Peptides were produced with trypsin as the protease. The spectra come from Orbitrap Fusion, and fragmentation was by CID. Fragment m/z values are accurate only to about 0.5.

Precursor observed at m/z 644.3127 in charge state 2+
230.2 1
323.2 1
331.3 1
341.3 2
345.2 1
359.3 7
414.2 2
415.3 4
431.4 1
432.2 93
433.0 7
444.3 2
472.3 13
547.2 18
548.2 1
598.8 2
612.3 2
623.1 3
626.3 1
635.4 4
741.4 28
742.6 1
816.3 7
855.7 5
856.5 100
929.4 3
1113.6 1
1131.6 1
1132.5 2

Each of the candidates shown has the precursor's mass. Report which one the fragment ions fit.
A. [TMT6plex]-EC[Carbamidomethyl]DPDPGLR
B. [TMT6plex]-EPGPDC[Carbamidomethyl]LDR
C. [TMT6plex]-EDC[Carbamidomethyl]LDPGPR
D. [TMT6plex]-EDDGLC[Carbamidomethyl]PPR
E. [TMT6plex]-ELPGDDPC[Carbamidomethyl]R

E
Matching the b and y ions to the spectrum gives 4 for A, 3 for B, 3 for C, 3 for D and 11 for E.

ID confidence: 0.99
Annotated peaks: 359.3 -> b1 | 415.3 -> y3-NH3 | 432.2 -> y3 | 444.3 -> a2 | 472.3 -> b2 | 547.2 -> y4 | 548.2 -> y4 iso1 | 626.3 -> b4 | 635.4 -> prec-H2O(2+) | 741.4 -> b5 | 742.6 -> b5 iso1 | 816.3 -> y7 | 856.5 -> b6 | 929.4 -> y8